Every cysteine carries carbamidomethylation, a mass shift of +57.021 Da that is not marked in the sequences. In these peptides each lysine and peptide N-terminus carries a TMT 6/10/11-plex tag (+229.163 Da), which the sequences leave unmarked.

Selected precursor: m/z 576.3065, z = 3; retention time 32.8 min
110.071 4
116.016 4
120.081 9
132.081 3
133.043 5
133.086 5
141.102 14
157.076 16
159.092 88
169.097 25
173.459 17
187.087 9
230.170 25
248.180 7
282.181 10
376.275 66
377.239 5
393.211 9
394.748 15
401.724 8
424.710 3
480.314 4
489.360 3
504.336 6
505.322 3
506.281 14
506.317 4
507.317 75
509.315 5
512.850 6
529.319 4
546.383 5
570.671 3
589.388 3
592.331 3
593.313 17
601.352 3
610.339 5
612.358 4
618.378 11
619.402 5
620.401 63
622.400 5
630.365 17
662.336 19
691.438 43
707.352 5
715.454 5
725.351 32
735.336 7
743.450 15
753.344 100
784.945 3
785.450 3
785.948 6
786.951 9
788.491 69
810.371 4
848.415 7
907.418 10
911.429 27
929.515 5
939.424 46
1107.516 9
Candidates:
1. FESCWPALMK | near certain, 99%
Calculated monoisotopic mass: 1725.8988 Da
Precursor mass error: -0.7 ppm
Share of listed intensity explained: 74%
Protein match: Intraflagellar transport protein 22 homolog (IFT22, Q9H7X7)
Protein positions: 70-79
Organism: Homo sapiens
Order not shown by the fragments: none
Fragment ions:
mz,ion
120.081,F immonium
133.043,C(cam) immonium
141.102,int PA-CO
159.092,W immonium
169.097,int PA
230.170,tag ion
282.181,int PAL
376.275,y1+
377.239,b1+
394.748,y5++
506.281,b2+
507.317,y2+
593.313,b3+
620.401,y3+
691.438,y4+
725.351,a4+
735.336,b4-H2O+
753.344,b4+
788.491,y5+
911.429,a5+
939.424,b5+
1107.516,b7+

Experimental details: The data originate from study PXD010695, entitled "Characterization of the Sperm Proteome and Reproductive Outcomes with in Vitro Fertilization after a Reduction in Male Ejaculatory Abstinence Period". Source species: Homo sapiens. Sample details: material: sperm from semen; clinical group: normal. Digestion enzyme: trypsin. Instrument: Orbitrap Fusion (fragmentation by HCD).